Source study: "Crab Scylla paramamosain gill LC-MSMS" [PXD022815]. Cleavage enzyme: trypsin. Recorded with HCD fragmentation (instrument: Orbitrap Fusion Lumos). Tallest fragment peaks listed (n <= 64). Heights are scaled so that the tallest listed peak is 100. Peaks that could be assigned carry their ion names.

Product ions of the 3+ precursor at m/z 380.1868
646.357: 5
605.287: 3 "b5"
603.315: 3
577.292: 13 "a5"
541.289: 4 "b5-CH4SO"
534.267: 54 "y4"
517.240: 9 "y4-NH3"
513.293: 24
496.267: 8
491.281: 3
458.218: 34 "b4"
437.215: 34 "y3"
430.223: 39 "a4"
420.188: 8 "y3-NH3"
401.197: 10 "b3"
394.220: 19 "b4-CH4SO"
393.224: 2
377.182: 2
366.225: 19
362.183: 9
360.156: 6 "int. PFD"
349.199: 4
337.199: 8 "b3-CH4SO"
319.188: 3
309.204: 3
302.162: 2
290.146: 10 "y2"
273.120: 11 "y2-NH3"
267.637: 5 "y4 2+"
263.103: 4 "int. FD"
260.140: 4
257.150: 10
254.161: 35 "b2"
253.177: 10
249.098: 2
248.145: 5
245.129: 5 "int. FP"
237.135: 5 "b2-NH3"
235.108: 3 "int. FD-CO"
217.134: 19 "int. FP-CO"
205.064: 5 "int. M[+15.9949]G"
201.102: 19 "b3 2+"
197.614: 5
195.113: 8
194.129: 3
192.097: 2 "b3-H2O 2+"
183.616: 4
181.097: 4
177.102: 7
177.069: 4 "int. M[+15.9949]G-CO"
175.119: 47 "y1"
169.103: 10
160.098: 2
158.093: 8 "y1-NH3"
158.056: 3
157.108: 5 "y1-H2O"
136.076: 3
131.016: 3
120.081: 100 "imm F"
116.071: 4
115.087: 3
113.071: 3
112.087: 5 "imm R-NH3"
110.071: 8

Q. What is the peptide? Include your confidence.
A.
1. RPM[+15.9949]GFPFDR - very high, 99%